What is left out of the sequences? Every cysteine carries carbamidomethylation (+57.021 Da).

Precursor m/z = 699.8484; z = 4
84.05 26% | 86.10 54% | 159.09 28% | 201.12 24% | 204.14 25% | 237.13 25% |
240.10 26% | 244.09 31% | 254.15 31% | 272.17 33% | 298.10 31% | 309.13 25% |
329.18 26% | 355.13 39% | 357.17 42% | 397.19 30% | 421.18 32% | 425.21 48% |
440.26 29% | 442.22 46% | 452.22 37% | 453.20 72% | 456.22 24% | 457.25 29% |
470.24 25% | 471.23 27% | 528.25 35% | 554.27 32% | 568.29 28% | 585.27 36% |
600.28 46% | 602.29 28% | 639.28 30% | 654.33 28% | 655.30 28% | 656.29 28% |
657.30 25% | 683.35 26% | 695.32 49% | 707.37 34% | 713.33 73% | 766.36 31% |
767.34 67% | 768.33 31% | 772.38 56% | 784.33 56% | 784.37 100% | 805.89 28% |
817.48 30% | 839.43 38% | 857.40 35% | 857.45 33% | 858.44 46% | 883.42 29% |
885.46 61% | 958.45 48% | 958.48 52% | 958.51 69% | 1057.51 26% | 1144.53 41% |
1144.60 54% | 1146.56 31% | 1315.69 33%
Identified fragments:
Imm-E-H2O: 84.05
Imm-L/I: 86.10
y2: 204.14
b2-NH3: 240.10
y4: 440.26
b4-H2O: 452.22
b4-NH3: 453.20
b4: 470.24
y9-NH3²⁺: 471.23
b5: 585.27
y5: 600.28
b6-H2O: 695.32
b6: 713.33
b7-H2O: 766.36
b7-NH3: 767.34
b7: 784.37
y16-H2O²⁺: 805.89
y8-H2O: 839.43
y8: 857.45
b8: 883.42
y9: 958.48
y11: 1144.60
Candidates, best first:
#1 QQNVDQAVATLQGEGLSVTGTVCHVGK 90%
Modifications: only the fixed ones
Calculated monoisotopic mass: 2795.3872 Da
Mass error: -8.1 ppm
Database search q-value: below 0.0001
Precursor neutral mass: 2795.364 Da
Order not fixed by the main ion series: Q1-V4, A9-L16, S17-V18, G20-V22, H24-V25, G26-K27

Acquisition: The sample comes from Homo sapiens. Deep one-shot shotgun proteome profiling of an adult human dermal fibroblast cell line using a two-meter monolithic silica C18 capillary column without prefractionation. Triplicate measurements were merged to build a customised protein database for a project on iPS cells. Peptides were generated by digestion with trypsin. Run on TripleTOF 5600.